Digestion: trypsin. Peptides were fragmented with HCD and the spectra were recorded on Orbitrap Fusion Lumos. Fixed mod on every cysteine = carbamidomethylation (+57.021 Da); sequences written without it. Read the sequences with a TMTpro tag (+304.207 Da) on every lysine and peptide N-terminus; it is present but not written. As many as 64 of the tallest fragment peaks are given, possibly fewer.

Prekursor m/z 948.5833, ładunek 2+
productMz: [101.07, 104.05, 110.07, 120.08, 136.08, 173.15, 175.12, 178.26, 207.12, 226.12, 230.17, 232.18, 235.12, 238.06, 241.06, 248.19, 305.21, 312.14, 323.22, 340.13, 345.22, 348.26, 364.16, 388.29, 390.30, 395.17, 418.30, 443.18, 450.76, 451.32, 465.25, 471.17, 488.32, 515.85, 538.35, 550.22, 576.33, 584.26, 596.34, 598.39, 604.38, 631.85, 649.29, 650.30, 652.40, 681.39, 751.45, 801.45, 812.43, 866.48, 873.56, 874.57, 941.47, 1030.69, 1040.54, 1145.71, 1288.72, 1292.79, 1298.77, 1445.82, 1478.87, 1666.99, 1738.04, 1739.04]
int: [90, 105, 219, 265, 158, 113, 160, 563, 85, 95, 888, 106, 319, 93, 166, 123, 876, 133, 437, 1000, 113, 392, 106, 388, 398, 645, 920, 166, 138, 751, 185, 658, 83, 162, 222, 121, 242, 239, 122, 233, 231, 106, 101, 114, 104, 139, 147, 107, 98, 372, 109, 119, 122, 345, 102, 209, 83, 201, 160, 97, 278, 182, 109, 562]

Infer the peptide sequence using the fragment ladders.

The precursor m/z of 948.5833 at charge 2+ translates to a neutral mass of 1895.152 Da.

y series, reading in from the C-terminus, initial value water plus a proton (19.018):
y1 451.32: +432.30 = K(+304.21)
y2 598.39: +147.07 = F
y3 1030.69: +432.30 = K(+304.21)
y4 1145.71: +115.02 = D
y5 1292.79: +147.08 = F
y6 1478.87: +186.08 = W
Interval from the last y ion to the full peptide (MH+): 417.29 = L/I with the terminal +304.21

b ladder, starting at 1.007 for a proton, read from the N-terminus:
b1 418.30: +417.29 = L/I with the terminal +304.21
b2 604.38: +186.08 = W
b3 751.45: +147.07 = F
b4 866.48: +115.03 = D
b5 1298.77: +432.29 = K(+304.21)
MH+ - H2O - last b ion: 579.38 = perhaps F + K(+304.21) (order unknown)

With a calculated mass of 1895.149 Da, IWFDKFK is the matched peptide. The masses do not tell L from I, so that choice is not read from the ladders.

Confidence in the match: near certain, 99%
Interpreted peaks:
ion	m/z
y1	451.32
y2	598.39
y3	1030.69
y4	1145.71
y5	1292.79
y6	1478.87
b1	418.30
b2	604.38
b3	751.45
b4	866.48
b5	1298.77
a1	390.30
imm F	120.08
cleaved tag	305.21